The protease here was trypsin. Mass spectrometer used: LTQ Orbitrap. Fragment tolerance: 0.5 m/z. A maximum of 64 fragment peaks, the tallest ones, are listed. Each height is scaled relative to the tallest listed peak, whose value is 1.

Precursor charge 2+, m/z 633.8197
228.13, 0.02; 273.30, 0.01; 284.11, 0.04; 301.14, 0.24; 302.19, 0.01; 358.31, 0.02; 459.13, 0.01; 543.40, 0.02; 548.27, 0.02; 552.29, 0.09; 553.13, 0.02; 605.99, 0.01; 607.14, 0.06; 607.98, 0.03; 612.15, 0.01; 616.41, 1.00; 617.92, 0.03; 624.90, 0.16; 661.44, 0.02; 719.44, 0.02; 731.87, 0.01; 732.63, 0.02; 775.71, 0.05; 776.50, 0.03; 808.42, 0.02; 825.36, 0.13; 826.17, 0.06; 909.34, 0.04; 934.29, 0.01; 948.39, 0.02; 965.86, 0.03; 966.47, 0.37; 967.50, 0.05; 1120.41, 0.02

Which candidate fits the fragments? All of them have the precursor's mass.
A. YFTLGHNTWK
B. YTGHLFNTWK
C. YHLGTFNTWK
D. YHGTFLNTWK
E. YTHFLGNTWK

Answer: D

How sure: secure, 99%
Fragment ions: y4 at 548.27, y5 at 661.44, y6 at 808.42, y7 at 909.34, y8 at 966.47, y9^2 at 552.29, b2 at 301.14, b6 at 719.44, b9 at 1120.41, y8-18 at 948.39, b2-17 at 284.11, p-18^2 at 624.90, y8 isotope at 967.50